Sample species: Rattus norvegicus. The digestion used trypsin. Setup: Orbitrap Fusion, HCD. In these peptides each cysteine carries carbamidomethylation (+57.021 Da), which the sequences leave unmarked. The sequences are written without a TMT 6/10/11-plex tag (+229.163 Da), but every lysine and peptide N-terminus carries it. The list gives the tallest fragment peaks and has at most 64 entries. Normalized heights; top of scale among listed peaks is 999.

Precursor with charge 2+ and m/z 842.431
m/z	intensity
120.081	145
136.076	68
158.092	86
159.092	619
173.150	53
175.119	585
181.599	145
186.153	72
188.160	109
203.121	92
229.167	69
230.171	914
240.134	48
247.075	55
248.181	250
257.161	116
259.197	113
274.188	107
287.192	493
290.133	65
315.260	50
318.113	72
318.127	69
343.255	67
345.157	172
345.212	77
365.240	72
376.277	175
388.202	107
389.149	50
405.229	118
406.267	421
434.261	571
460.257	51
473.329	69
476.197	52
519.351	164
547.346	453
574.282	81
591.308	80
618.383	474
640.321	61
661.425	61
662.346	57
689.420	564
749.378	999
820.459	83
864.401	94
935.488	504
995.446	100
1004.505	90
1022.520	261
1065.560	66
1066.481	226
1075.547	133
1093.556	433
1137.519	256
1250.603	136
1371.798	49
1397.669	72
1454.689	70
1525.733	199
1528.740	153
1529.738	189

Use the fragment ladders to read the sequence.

With a charge of 2+, the precursor at m/z 842.431 amounts to 1682.847 Da as a neutral molecule.

y ions in order from the C-terminus, measured from water plus a proton (19.018):
y1 175.119: +156.101 = R
y2 274.188: +99.069 = V
y3 405.229: +131.041 = M
y4 591.308: +186.079 = W
y5 662.346: +71.038 = A
y6 749.378: +87.032 = S
y7 864.401: +115.023 = D
y8 995.446: +131.045 = M
y9 1066.481: +71.035 = A
y10 1137.519: +71.038 = A
y11 1250.603: +113.084 = L/I
y12 1397.669: +147.066 = F
Remainder from the last y ion to MH+: 286.19 = G with the terminal +229.16

The b-ion series, read from the N-terminus, with a start of 1.007 (one proton):
b1 287.192: +286.185 = G with the terminal +229.16
b2 434.261: +147.069 = F
b3 547.346: +113.085 = L/I
b4 618.383: +71.037 = A
b5 689.420: +71.037 = A
b6 820.459: +131.039 = M
b7 935.488: +115.029 = D
b8 1022.520: +87.032 = S
b9 1093.556: +71.036 = A

GFLAAMDSAWMVR is the matched peptide, and its calculated mass is 1682.848 Da. These steps cannot tell L from I.

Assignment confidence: confident
Peaks accounted for: 120.081 [imm. F], 158.092 [y1-NH3], 159.092 [imm. W], 175.119 [y1], 230.171 [whole tag], 247.075 [int. MD], 257.161 [y2-NH3], 259.197 [a1], 274.188 [y2], 287.192 [b1], 290.133 [int. WM-CO], 318.113 [int. AMD], 318.127 [int. WM], 345.157 [int. SAW], 388.202 [y3-NH3], 389.149 [int. AAMD], 405.229 [y3], 406.267 [a2], 434.261 [b2], 476.197 [int. SAWM], 519.351 [a3], 547.346 [b3], 574.282 [y4-NH3], 591.308 [y4], 618.383 [b4], 661.425 [a5], 662.346 [y5], 689.420 [b5], 749.378 [y6], 820.459 [b6], 864.401 [y7], 935.488 [b7], 995.446 [y8], 1004.505 [b8-H2O], 1022.520 [b8], 1065.560 [a9], 1066.481 [y9], 1075.547 [b9-H2O], 1093.556 [b9], 1137.519 [y10], 1250.603 [y11], 1397.669 [y12]